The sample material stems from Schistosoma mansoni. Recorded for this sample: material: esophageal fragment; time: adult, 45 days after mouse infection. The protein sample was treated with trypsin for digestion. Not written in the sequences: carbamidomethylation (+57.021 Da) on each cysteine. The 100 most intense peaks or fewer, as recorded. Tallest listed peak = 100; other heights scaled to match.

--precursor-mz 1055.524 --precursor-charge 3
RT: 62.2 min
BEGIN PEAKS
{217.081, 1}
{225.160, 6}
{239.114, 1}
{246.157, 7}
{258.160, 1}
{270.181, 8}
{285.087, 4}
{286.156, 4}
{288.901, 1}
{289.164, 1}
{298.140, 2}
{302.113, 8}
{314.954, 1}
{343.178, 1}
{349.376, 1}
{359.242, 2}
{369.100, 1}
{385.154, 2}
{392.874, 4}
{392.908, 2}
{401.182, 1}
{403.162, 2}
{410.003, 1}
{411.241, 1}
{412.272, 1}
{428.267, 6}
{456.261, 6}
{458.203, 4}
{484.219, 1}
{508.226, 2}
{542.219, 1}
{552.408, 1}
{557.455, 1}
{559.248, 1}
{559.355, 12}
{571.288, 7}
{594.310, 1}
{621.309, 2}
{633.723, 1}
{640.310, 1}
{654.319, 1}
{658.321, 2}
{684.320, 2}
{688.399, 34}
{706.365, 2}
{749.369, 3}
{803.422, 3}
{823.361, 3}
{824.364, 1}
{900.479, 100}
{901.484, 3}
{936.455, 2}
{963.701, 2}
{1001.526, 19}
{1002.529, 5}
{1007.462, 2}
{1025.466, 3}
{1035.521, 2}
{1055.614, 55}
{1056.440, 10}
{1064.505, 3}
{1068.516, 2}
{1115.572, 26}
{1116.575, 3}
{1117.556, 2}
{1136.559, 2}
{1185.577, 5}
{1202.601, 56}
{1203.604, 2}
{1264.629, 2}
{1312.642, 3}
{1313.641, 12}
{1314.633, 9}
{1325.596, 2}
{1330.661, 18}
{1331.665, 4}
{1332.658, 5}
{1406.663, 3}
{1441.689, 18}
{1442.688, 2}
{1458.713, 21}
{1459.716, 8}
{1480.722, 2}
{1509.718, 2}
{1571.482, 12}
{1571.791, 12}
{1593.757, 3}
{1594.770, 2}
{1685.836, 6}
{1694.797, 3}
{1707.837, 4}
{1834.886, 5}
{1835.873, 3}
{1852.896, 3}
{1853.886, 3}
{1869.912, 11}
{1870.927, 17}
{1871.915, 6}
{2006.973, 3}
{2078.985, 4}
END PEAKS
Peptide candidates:
- IGVWDTVDTVAHGQNIQQSNTPDESLIAR, confident
Modifications: none | Formula: C135H214N40O48 | Monoisotopic mass: 3163.5534 Da | Matched intensity: 72% | Backbone bonds with an ion: 17 of 28 | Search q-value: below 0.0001 | Source protein: Protein kinase (A0A3Q0KIA3) | Position in protein: 341-369 | Neutral mass: 3163.550 Da
Annotation: 246.157 y2 +AR | 359.242 y3 +I | 559.355 y5 +SL | 688.399 y6 +E | 803.422 y7 +D | 900.479 y8 +P | 1001.526 y9 +T | 1115.572 y10 +N | 1202.601 y11 +S | 1330.661 y12 +Q | 1458.713 y13 +Q | 1571.791 y14 +I | 1685.836 y15 +N | 1870.927 y17 +GQ | 270.181 b3 +IGV | 456.261 b4 +W | 571.288 b5 +D | 1593.757 b15 | 1834.886 b17 +IQ | 1185.577 y11-NH3 | 1312.642 y12-H2O | 1313.641 y12-NH3 | 1441.689 y13-NH3 | 1852.896 y17-H2O | 654.319 b6-H2O | 428.267 a4 | 217.081 int(DT) | 258.160 int(VW-CO) | 286.156 int(VW) | 302.113 int(WD) | 343.178 int(GVW) | 385.154 int(WDT-H2O) | 401.182 int(VWD) | 403.162 int(WDT) | 458.203 int(GVWD) | 901.484 y8 isotope | 1002.529 y9 isotope | 1116.575 y10 isotope | 1203.604 y11 isotope | 1314.633 y12-NH3 isotope | 1331.665 y12 isotope | 1332.658 y12 2nd isotope | 1442.688 y13-NH3 isotope | 1459.716 y13 isotope | 1594.770 b15 isotope | 1853.886 y17-H2O isotope | 1871.915 y17 isotope